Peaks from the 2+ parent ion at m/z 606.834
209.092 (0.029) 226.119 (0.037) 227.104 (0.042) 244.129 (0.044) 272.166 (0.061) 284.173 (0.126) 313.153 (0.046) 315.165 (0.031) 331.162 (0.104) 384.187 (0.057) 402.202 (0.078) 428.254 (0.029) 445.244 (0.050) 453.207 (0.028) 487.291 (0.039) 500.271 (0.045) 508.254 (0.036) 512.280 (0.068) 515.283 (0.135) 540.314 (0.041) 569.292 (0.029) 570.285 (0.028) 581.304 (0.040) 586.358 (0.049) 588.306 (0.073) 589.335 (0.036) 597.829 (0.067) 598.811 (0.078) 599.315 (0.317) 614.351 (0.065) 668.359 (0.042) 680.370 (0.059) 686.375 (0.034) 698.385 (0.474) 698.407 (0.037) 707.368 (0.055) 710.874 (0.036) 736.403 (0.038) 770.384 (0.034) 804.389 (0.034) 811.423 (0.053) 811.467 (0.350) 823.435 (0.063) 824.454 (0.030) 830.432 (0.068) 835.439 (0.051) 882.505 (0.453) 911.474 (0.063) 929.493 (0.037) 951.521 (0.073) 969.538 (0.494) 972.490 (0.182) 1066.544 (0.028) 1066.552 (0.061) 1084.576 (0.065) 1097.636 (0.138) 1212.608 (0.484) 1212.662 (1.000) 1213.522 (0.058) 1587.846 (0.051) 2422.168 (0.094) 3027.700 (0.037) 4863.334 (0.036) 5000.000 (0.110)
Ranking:
#1 DKSAIVSEVHK | 0.99
Intensity explained: 67%
Bond coverage: 10 of 10
Observed mass: 1211.653 Da
Order not shown by the fragments: none
Matched peaks: [(226.119, "b2-H2O"), (227.104, "b2-NH3"), (244.129, "b2"), (284.173, "y2"), (313.153, "b3-H2O"), (331.162, "b3"), (384.187, "b4-H2O"), (402.202, "b4"), (453.207, "int. SEVH"), (487.291, "a5"), (512.280, "y4"), (515.283, "b5"), (540.314, "y10-H2O++"), (581.304, "y5-H2O"), (586.358, "a6"), (597.829, "precursor-H2O++"), (599.315, "y5"), (614.351, "b6"), (680.370, "y6-H2O"), (698.385, "y6"), (811.467, "y7"), (830.432, "b8"), (882.505, "y8"), (929.493, "b9"), (951.521, "y9-H2O"), (969.538, "y9"), (1066.552, "b10"), (1097.636, "y10"), (1212.662, "precursor")]

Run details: The specimen is from Adineta vaga. Experimental condition: material: whole animal soluble protein extract. The protease used was trypsin. Instrument for these spectra: timsTOF Pro.